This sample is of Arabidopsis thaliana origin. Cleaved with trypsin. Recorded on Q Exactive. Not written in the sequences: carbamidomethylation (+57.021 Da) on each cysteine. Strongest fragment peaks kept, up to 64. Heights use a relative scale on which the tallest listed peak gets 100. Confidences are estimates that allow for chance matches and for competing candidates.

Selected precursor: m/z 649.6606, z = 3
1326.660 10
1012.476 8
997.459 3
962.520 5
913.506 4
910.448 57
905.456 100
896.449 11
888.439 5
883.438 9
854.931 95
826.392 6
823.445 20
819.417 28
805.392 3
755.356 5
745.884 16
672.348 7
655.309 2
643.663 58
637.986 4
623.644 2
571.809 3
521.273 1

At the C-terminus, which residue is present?
Residue: arginine (R).

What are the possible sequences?
HTAFFSNYRPQFYLR (prob. 99%)

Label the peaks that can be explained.
905.456 (y14^2); 854.931 (y13^2); 643.663 (p-H2O^3); 819.417 (y12^2); 823.445 (y6); 745.884 (y11^2); 896.449 (y14-H2O^2); 1326.660 (y10-NH3); 672.348 (y10^2); 962.520 (y7-NH3); 571.809 (y8^2)